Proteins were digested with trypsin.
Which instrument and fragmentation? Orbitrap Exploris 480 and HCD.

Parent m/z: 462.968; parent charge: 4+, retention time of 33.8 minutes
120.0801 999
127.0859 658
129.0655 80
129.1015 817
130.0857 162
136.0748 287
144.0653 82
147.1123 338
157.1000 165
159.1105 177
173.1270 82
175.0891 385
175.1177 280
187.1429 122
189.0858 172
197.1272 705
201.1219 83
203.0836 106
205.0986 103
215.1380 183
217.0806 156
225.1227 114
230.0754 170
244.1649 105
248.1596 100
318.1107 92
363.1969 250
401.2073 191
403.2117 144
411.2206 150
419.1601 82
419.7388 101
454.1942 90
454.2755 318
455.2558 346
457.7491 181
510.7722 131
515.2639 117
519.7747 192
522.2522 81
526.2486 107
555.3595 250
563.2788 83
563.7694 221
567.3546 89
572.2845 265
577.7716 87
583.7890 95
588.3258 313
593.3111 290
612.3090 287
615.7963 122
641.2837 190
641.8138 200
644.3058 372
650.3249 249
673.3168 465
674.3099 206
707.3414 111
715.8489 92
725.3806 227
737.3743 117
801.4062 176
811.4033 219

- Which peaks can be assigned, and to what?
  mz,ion
175.1177,y1 +R
403.2117,y3 +PM
588.3258,y5 +GK
725.3806,y6 +H
363.1969,y6++
419.7388,y7++ +L
455.2558,y8++ +A
519.7747,y9++ +E
593.3111,y10++ +F
650.3249,y11++ +N
715.8489,y12++ +M
203.0836,b2 +AM
318.1107,b3 +D
419.1601,b4 +T
411.2206,y7-NH3++
510.7722,y9-H2O++
641.8138,y11-NH3++
707.3414,y12-NH3++
175.0891,a2
120.0801,imm(F)

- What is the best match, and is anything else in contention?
  AMDTMNFEALHGKPMR (99%)

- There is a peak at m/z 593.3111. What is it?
  The peak at m/z 593.3111 comes from y10++, that is, the last 10 residues (FEALHGKPMR), charge 2+.

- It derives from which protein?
  Polyadenylate-binding protein (Q17350), residues 89 to 104; the same sequence is also encoded elsewhere (other genes: 1).

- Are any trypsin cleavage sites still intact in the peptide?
  None.

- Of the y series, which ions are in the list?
  y1, y3, y5, y6, y7, y8, y9, y10, y11 and y12.